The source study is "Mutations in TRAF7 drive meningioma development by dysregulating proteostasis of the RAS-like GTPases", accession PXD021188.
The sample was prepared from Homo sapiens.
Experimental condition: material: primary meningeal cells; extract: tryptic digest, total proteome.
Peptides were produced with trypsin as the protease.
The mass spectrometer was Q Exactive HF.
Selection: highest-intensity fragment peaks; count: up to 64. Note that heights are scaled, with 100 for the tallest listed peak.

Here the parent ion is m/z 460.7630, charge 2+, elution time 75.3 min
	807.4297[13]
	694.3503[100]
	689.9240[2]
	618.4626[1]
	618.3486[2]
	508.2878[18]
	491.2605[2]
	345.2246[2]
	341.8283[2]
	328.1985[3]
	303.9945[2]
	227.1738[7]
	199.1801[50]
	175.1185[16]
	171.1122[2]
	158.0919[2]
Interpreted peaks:
  694.3503 y6
  199.1801 a2
  508.2878 y4
  175.1185 y1
  807.4297 y7
  227.1738 b2
  328.1985 y3-NH3
  345.2246 y3
  158.0919 y1-NH3
  171.1122 int. IG
  491.2605 y4-NH3
Leading candidate: LIGEYGLR
ID confidence: very high
PTMs: none
Precursor mass error: -1.4 ppm
Share of listed intensity explained: 96%
Backbone bonds with an ion: 5 of 7
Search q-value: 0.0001
Protein's organism: Homo sapiens
Residues the ladder does not order: G3-E4, G6-L7